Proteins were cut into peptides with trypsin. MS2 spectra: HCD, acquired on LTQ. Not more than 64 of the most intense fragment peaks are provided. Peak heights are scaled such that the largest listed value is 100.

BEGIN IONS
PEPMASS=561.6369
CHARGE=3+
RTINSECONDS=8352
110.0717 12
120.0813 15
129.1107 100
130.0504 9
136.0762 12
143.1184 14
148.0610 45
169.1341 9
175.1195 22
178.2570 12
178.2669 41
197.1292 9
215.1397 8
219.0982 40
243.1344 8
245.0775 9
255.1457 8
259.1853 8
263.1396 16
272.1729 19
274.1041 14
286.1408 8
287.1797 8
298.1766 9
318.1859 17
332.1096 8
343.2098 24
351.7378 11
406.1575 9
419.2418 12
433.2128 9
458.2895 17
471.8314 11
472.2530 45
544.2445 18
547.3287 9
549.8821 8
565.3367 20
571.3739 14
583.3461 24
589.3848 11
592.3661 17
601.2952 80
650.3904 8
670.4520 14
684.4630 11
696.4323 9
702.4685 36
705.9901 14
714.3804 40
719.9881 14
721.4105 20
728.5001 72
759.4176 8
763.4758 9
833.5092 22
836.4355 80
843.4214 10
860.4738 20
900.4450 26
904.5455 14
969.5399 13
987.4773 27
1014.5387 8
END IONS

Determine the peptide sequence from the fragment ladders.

In neutral form, the 3+ precursor at m/z 561.6369 has a mass of 1681.889 Da.

y ions in order from the C-terminus, measured from water plus a proton (19.018):
y1 175.1195: +156.1017 = R
y2 272.1729: +97.0534 = P
y3 343.2098: +71.0369 = A
y4 472.2530: +129.0432 = E
y5 601.2952: +129.0422 = E
y6 714.3804: +113.0852 = L/I
y7 843.4214: +129.0410 = E
y8 900.4450: +57.0236 = G
y9 987.4773: +87.0323 = S
Last y ion to MH+: 695.42 = a gap, not read here

b series | from N-terminus | start H+ (1.007):
b2 197.1292: +196.1219 = a gap consistent with P + V
b3 298.1766: +101.0474 = T
b(n) 583.3461: +285.1695 = a gap, not read here
b(n) 696.4323: +113.0862 = L/I

From these steps alone: [196.1219]T[285.1695]LSGELEEAPR. I and L are not distinguished.

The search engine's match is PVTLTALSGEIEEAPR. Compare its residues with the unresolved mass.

196.1219 Da is PV, whose residues add up to 196.121.
285.1695 Da is LTA, whose residues add up to 285.169.
Whole peptide: calculated 1681.889 Da, measured 1681.889.

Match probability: 0.99
What each peak is: {"a2": 169.1341, "y1": 175.1195, "b2": 197.1292, "y2-NH3": 255.1457, "y2": 272.1729, "int SGE": 274.1041, "b3": 298.1766, "y3": 343.2098, "y4": 472.2530, "b6-H2O": 565.3367, "b6": 583.3461, "y5": 601.2952, "b7": 696.4323, "y6": 714.3804, "y7": 843.4214, "y8": 900.4450, "y9": 987.4773}